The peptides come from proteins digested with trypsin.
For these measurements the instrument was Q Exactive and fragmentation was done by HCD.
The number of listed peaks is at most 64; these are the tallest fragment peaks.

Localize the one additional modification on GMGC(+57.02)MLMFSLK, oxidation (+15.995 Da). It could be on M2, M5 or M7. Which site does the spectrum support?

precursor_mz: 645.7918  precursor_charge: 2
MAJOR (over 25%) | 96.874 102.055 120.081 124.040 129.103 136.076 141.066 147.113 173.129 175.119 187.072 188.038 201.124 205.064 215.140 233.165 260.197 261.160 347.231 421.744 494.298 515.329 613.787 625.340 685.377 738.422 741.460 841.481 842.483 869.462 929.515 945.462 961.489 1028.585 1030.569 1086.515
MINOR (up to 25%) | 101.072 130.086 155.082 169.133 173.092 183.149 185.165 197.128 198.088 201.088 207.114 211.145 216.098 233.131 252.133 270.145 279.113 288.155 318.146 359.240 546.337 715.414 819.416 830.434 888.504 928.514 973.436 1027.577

The modification is assigned to M2: GM(+15.99)GC(+57.02)MLMFSLK. b2 at 205.064, y7 at 869.462 and y9 at 1086.515: consistent with M2, not with M5. Localization to M2 is in line with b2 at 205.064, y5 at 625.340 and y9 at 1086.515; localization to M7 is not.

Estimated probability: 99%
Assigned peaks:
imm(F)	120.081
y1-H2O	129.103
y1-NH3	130.086
b2-CH4SO	141.066
y1	147.113
b3-CH4SO	198.088
b2	205.064
y2	260.197
y3	347.231
y4	494.298
precursor-CH4SO^2	613.787
y5	625.340
y6	738.422
y7	869.462
y9	1086.515